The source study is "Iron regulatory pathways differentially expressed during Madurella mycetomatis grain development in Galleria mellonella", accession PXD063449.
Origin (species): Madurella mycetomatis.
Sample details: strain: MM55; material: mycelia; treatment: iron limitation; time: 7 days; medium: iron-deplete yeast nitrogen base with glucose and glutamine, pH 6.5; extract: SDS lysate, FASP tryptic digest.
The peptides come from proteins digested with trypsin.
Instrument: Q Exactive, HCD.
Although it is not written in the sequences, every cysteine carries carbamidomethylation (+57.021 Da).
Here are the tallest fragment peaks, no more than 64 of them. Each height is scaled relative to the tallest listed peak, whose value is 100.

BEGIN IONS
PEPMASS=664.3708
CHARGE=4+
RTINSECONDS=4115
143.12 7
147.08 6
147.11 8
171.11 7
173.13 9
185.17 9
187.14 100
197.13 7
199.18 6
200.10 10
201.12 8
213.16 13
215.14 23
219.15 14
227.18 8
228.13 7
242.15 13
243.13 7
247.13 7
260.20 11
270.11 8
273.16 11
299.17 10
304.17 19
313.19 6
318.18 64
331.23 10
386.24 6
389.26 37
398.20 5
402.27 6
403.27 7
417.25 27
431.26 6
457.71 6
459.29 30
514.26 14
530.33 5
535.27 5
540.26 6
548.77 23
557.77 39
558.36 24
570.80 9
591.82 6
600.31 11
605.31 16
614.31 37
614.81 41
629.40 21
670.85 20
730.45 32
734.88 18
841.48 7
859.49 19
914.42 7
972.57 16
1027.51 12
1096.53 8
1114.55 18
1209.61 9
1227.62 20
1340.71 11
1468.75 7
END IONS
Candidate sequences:
1. TIPGDKKGESDISILQLETAVGAAIK (probable)
Elemental formula: C116H200N30O40
Calculated mass: 2653.4538 Da
Explained intensity: 36%
Bond coverage: 11 of 25
Protein's organism: Madurella mycetomatis
Assignments: 147.11: y1, 187.14: a2, 197.13: b2-H2O, 200.10: internal GAA, 215.14: b2, 228.13: internal AVG, 260.20: y2, 270.11: internal PGD, 299.17: internal AVGA, 313.19: internal GAAI, 331.23: y3, 398.20: internal PGDK, 402.27: y4, 459.29: y5, 558.36: y6, 629.40: y7, 730.45: y8, 841.48: y9-H2O, 859.49: y9, 972.57: y10